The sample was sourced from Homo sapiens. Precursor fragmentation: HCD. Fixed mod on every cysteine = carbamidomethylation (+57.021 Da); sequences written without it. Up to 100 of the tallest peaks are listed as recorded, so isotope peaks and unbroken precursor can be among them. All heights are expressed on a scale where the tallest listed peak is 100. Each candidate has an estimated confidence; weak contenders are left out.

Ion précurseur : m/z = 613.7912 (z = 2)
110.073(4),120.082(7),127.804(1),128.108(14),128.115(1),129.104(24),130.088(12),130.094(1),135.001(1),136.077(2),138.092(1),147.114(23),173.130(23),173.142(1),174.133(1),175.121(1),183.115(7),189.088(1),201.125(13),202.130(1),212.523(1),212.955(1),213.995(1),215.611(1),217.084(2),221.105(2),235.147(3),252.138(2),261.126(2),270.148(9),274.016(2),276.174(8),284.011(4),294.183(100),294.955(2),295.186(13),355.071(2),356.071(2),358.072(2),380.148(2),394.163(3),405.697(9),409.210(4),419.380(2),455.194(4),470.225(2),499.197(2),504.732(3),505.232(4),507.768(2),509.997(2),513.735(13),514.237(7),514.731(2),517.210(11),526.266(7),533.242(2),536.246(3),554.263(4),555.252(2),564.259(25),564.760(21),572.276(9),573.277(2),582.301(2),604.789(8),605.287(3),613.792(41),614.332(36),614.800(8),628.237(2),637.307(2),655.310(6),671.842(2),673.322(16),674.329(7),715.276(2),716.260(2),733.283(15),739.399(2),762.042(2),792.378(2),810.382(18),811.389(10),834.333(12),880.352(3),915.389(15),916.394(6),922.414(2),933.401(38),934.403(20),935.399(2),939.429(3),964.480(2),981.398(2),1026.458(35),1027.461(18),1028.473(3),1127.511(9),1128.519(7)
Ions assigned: 147.11 is y1 +K, 294.18 is y2 +F, 409.21 is y3 +D, 572.28 is y4 +Y, 673.32 is y5 +T, 810.38 is y6 +H, 405.70 is y6(2+), 939.43 is y7 +E, 1026.46 is y8 +S, 513.74 is y8(2+), 1127.51 is y9 +T, 564.26 is y9(2+), 201.13 is b2 +VT, 554.26 is b5 +SEH, 655.31 is b6 +T, 933.40 is b8 +YD, 129.10 is y1-H2O, 130.09 is y1-NH3, 276.17 is y2-H2O, 555.25 is y4-NH3, 792.38 is y6-H2O, 504.73 is y8-H2O(2+), 183.12 is b2-H2O, 270.15 is b3-H2O, 536.25 is b5-H2O, 915.39 is b8-H2O, 173.13 is a2, 526.27 is a5, 604.79 is precursor-H2O(2+), 613.79 is precursor(2+), 189.09 is internal TS, 217.08 is internal SE, 380.15 is internal TYD, 455.19 is internal TSEH, 517.21 is internal HTYD, 110.07 is imm H, 120.08 is imm F, 136.08 is imm Y, 174.13 is a2 13C, 202.13 is b2 13C, 295.19 is y2 13C, 514.24 is y8(2+) 13C, 564.76 is y9(2+) 13C, 573.28 is y4 13C, 605.29 is precursor-H2O(2+) 13C, 674.33 is y5 13C, 811.39 is y6 13C, 916.39 is b8-H2O 13C, 934.40 is b8 13C, 935.40 is b8 13C2, 1027.46 is y8 13C, 1028.47 is y8 13C2, 1128.52 is y9 13C
Leading candidate: VTSEHTYDFK
ID confidence: 99%
Modifications: none
Formula: C55H79N13O19
Explained intensity: 79%
Bonds covered: 9 of 9
Protein: Ribonucleoside-diphosphate reductase large subunit (RRM1, P23921)
Residues the ladder does not order: none